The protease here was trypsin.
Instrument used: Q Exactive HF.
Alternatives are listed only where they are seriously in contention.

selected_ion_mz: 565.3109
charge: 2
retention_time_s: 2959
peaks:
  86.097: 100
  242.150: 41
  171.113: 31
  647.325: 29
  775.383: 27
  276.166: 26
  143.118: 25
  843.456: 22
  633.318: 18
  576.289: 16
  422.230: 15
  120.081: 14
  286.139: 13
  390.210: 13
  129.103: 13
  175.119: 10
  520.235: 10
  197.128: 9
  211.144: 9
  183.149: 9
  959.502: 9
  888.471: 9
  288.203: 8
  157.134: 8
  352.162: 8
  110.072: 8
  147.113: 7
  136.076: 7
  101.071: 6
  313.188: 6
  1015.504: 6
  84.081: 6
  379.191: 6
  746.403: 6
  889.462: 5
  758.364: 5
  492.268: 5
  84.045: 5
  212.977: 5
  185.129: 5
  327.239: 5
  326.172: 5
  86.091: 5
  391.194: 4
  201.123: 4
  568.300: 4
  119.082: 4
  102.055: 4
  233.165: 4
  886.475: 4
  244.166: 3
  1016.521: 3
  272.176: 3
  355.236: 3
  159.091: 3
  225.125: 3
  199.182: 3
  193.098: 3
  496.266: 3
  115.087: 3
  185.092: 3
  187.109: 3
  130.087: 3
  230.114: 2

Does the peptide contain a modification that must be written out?
Nope.

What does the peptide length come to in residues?
10 residues in total.

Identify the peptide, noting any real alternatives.
1. GLALQAWSQR	firm

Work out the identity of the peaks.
{"84.045": "Imm-Q-NH3", "86.097": "Imm-L/I", "101.071": "Imm-Q", "143.118": "a2", "157.134": "int(LA-CO)", "159.091": "Imm-W", "171.113": "b2", "175.119": "y1", "185.129": "int(LA)", "242.150": "b3", "313.188": "int(ALQ)", "327.239": "a4", "355.236": "b4", "379.191": "y6-H2O^2", "390.210": "y3", "576.289": "y4", "647.325": "y5", "758.364": "y6-NH3", "775.383": "y6", "888.471": "y7", "959.502": "y8"}